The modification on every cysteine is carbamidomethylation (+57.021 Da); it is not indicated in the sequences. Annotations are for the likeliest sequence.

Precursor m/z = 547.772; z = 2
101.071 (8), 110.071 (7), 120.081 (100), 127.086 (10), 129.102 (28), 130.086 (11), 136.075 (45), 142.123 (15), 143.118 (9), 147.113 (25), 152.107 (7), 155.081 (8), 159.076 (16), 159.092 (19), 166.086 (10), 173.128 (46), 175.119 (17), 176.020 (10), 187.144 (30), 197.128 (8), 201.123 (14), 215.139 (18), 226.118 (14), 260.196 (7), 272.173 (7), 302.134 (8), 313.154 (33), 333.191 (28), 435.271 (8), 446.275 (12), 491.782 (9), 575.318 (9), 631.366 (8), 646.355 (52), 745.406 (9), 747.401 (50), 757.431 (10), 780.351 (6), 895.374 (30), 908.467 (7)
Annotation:
147.113	y1
260.196	y2
631.366	y5
745.406	y6
908.467	y7
129.102	y1-H2O
130.086	y1-NH3
159.076	a2
136.075	immonium Y
Match: DAYNIEELK
Conf.: 0.99
Could also be: none
Mods: none; Formula: C48H75N11O18; Calculated mass: 1093.5292 Da; Matched intensity: 20%; Bonds covered: 5 of 8; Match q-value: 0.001; Order not fixed by the main ion series: D1-A2, I5-E7

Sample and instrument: Proteolytic enzyme: trypsin. Setup: Q Exactive, HCD.